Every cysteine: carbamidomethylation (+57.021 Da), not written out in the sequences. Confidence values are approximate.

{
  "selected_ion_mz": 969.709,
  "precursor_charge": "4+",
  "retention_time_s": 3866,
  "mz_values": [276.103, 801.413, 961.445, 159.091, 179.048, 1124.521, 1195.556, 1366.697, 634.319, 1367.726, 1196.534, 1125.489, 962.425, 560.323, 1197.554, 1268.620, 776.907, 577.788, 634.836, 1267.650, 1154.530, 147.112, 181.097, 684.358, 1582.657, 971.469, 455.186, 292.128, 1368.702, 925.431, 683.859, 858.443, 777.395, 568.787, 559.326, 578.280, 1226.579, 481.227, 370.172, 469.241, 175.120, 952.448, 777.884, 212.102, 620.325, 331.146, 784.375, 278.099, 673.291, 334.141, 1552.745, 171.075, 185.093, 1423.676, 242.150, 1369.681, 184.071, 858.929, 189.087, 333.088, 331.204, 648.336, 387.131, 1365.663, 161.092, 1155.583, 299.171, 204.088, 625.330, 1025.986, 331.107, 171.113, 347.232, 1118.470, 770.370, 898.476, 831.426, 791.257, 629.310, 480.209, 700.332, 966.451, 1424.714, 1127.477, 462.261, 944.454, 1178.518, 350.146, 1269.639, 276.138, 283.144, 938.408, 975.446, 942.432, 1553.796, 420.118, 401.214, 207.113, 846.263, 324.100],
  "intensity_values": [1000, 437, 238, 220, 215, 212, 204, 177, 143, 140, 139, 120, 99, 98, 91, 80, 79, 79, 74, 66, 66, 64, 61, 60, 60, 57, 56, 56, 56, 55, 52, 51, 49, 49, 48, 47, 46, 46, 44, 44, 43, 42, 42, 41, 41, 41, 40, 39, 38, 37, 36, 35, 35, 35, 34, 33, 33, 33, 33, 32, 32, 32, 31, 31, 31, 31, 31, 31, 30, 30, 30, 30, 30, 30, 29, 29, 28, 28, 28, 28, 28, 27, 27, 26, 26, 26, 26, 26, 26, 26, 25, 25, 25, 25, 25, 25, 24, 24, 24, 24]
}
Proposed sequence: SPNAVVGHYTQLVWYSTYQVGCGIAYCPNQDSLK (0.99)
Molecular formula: C173H255N45O53S2
Calculated monoisotopic mass: 3874.8083 Da
Bonds covered: 17 of 33
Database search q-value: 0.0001
Protein match: Cysteine-rich secretory protein 2 (CRISP2, P16562)
Position in protein: 129-162
Organism: Homo sapiens
Precursor neutral mass: 3874.807 Da
Identified fragments: 147.112 is y1, 347.232 is y3, 462.261 is y4, 801.413 is y7, 401.214 is y7++, 961.445 is y8, 481.227 is y8++, 1124.521 is y9, 1195.556 is y10, 1365.663 is y12, 185.093 is b2, 370.172 is b4, 469.241 is b5, 625.330 is b7, 577.788 is b11++, 1267.650 is b12, 634.319 is b12++, 1366.697 is b13, 683.859 is b13++, 776.907 is b14++, 858.443 is b15++, 784.375 is y7-NH3, 1178.518 is y10-NH3, 568.787 is b11-H2O++, 242.150 is int(GIA), 283.144 is int(PNA), 331.146 is int(CGI), 480.209 is int(STYQ), 159.091 is imm(W), 684.358 is b13++ M+1

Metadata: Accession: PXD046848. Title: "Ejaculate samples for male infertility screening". Source species: Homo sapiens. enzyme=trypsin. Instrument for these spectra: Q Exactive HF.